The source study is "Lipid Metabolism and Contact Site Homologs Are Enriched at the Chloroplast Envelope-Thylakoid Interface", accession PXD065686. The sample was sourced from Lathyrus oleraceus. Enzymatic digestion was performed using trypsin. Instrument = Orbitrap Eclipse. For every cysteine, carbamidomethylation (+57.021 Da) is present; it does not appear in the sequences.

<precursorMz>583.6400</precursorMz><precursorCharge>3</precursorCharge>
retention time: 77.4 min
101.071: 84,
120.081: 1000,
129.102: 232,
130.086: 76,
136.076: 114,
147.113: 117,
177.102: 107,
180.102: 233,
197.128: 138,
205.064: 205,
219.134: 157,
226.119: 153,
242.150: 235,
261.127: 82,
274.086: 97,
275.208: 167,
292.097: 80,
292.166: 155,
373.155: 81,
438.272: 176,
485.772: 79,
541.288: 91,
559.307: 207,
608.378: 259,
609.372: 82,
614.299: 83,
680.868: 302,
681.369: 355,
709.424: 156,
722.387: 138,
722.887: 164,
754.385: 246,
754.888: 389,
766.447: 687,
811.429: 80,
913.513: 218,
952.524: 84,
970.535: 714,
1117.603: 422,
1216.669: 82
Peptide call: GALM[+15.9949]GSVFGFGTGLYKK 99%
Modifications: oxidation on M4
Error: +0.8 ppm
Share of listed intensity explained: 87%
Backbone bonds with an ion: 12 of 16
Protein match: Uncharacterized protein (KIW84_020287, A0A9D4Y4L1)
Neutral mass: 1747.898 Da
Annotation:
m/z 147.113: y1
m/z 275.208: y2
m/z 438.272: y3
m/z 608.378: y5
m/z 709.424: y6
m/z 766.447: y7
m/z 913.513: y8
m/z 970.535: y9
m/z 485.772: y9++
m/z 1117.603: y10
m/z 559.307: y10++
m/z 1216.669: y11
m/z 680.868: y13++
m/z 754.385: y14++
m/z 242.150: b3
m/z 129.102: y1-H2O
m/z 130.086: y1-NH3
m/z 952.524: y9-H2O
m/z 722.387: y14-CH4SO++
m/z 614.299: b7-H2O
m/z 101.071: a2
m/z 205.064: int M[+15.9949]G
m/z 261.127: int LM[+15.9949]
m/z 274.086: int M[+15.9949]GS-H2O
m/z 292.097: int M[+15.9949]GS
m/z 292.166: int YK
m/z 120.081: imm. F
m/z 136.076: imm. Y
m/z 681.369: y13++ isotope
m/z 722.887: y14-CH4SO++ isotope
m/z 754.888: y14++ isotope